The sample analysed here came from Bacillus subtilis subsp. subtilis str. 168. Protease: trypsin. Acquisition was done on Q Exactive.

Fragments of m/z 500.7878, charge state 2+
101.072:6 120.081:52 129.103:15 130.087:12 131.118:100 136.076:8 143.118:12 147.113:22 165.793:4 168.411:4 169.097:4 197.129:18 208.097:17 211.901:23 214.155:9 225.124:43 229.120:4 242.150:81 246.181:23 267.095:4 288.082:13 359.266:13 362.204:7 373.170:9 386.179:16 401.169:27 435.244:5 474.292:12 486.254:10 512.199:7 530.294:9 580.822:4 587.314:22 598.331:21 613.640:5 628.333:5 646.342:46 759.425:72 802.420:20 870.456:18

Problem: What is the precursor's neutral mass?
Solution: That works out to 999.561 Da: (m/z − 1.00728) × 2.

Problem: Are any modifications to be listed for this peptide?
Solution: The answer is no.

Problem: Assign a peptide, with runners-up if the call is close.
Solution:
  LQIGDDLVK (0.99)

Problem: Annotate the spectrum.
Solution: imm(Q) = 101.07 | y1-H2O = 129.10 | y1-NH3 = 130.09 | y1 = 147.11 | a2 = 214.16 | b2-NH3 = 225.12 | internal DL = 229.12 | b2 = 242.15 | y2 = 246.18 | internal GDD = 288.08 | y3 = 359.27 | internal IGDD = 401.17 | y8-H2O^2 = 435.24 | y4 = 474.29 | y6-H2O = 628.33 | y6 = 646.34 | y7 = 759.43 | y8-NH3 = 870.46